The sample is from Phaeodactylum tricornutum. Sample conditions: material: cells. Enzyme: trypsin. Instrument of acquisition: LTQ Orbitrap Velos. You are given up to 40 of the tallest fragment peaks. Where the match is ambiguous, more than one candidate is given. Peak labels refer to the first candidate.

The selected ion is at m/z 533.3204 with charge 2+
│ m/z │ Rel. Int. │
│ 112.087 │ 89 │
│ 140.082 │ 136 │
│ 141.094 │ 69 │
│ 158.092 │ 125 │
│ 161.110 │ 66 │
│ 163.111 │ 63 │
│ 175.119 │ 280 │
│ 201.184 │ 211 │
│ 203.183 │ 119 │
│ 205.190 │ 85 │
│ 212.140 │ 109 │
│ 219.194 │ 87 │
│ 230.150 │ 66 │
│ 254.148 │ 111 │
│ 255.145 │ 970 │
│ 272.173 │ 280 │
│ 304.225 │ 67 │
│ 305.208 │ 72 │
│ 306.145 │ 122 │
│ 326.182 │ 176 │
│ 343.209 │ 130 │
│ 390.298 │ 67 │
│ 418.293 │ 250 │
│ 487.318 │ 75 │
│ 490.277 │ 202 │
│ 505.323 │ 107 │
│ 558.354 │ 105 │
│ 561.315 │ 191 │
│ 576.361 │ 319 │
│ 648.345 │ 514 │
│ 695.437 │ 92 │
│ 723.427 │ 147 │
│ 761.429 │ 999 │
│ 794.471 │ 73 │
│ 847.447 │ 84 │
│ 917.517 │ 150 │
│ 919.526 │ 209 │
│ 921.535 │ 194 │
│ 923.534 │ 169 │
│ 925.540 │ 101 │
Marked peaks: 175.119 is y1; 272.173 is y2; 343.209 is y3; 490.277 is y4; 561.315 is y5; 648.345 is y6; 418.293 is b1; 505.323 is b2; 576.361 is b3; 723.427 is b4; 794.471 is b5; 158.092 is y1-NH3; 255.145 is y2-NH3; 326.182 is y3-NH3; 487.318 is b2-H2O; 558.354 is b3-H2O; 390.298 is a1; 695.437 is a4; 306.145 is int SAF; 112.087 is imm(R-NH3)
Shortlist:
1. (+304.21)-LSAFAPR 99%
Modifications: an iTRAQ 8-plex tag on the N-terminus; Chemical formula: C42[13C]7H80N13[15N]O12; Error: -2.1 ppm; Backbone bonds with an ion: 6 of 6; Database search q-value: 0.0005; Neutral mass: 1064.626 Da; Order not fixed by the main ion series: none